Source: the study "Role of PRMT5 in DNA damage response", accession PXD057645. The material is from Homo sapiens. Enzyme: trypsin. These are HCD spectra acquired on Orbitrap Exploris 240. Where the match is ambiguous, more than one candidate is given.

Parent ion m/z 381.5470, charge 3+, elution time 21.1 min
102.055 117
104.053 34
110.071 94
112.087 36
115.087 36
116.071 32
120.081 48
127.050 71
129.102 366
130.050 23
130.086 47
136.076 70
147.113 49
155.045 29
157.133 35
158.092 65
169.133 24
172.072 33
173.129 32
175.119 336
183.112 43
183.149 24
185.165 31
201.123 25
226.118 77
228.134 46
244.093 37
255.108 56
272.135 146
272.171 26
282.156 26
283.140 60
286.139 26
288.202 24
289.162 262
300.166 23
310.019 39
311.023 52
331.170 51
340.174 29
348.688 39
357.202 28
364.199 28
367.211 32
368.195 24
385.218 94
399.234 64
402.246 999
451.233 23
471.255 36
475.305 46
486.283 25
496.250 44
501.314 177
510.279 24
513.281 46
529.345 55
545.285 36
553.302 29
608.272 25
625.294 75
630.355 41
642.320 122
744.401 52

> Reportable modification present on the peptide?
Nope.

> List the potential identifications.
{"GNKVNEVLNR": "high"}

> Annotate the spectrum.
102.055 is immonium E; 112.087 is immonium R-NH3; 155.045 is b2-NH3; 158.092 is y1-NH3; 172.072 is b2; 175.119 is y1; 228.134 is LN internal; 244.093 is NE internal; 272.135 is y2-NH3; 272.171 is a3; 282.156 is b3-H2O; 283.140 is b3-NH3; 289.162 is y2; 300.166 is b3; 385.218 is y3-NH3; 399.234 is b4; 402.246 is y3; 471.255 is KVNE internal; 486.283 is y8++; 496.250 is b5-NH3; 501.314 is y4; 513.281 is b5; 625.294 is b6-NH3; 630.355 is y5; 642.320 is b6; 744.401 is y6